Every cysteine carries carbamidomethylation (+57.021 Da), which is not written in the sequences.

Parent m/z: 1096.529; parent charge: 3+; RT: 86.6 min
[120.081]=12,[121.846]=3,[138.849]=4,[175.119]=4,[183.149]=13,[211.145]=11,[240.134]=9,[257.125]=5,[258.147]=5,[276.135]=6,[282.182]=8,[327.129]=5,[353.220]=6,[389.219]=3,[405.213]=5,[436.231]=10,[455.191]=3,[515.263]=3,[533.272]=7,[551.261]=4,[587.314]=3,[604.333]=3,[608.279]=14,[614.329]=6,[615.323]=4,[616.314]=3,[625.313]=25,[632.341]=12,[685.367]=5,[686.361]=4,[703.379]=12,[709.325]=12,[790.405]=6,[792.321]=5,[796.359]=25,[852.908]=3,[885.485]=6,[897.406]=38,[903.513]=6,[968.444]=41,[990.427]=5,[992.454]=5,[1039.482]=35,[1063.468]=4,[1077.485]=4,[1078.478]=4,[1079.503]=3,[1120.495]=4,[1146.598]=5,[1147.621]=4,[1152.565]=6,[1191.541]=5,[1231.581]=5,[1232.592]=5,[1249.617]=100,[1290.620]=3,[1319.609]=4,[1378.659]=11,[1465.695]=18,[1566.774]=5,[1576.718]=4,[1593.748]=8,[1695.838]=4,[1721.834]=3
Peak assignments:
  175.119 y1 +R
  436.231 y3 +FN
  551.261 y4 +D
  276.135 y4^2+
  608.279 y5 +G
  709.325 y6 +T
  796.359 y7 +S
  897.406 y8 +T
  968.444 y9 +A
  1039.482 y10 +A
  1152.565 y11 +L
  1249.617 y12 +P
  625.313 y12^2+
  1378.659 y13 +E
  1465.695 y14 +S
  1593.748 y15 +Q
  258.147 b3 +GSL
  405.213 b4 +F
  533.272 b5 +Q
  632.341 b6 +V
  703.379 b7 +A
  790.405 b8 +S
  1566.774 b14
  1232.592 y12-NH3
  1576.718 y15-NH3
  1120.495 y20-NH3^2+
  1319.609 y24-H2O^2+
  240.134 b3-H2O
  515.263 b5-H2O
  614.329 b6-H2O
  685.367 b7-H2O
  885.485 b9-H2O
  183.149 internal PL-CO
  211.145 internal PL
  257.125 internal QQ
  282.182 internal PLA
  353.220 internal PLAA
  389.219 internal LFQ
  120.081 F immonium
Potential peptides: {"GSLFQVASLQDCFLQQSEPLAATSTGDFNR": 0.99}
Mods: only the fixed ones; Formula: C142H219N39O49S; Monoisotopic mass: 3286.5565 Da; Matched intensity: 84%; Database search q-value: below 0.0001; Protein match: Thrombospondin-4 (Thbs4, Q9Z1T2); Precursor neutral mass: 3286.565 Da; Residues the ladder does not order: G1-L3, L9-L14, F28-N29

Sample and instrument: Biological source: Mus musculus. The sample: material: primary myoblasts; genotype: floxed control (Tnf flox); time: 2 days differentiation; extract: cytoplasmic protein fraction. The peptides come from proteins digested with trypsin. Note that the data were acquired on Orbitrap Exploris 480 with HCD fragmentation.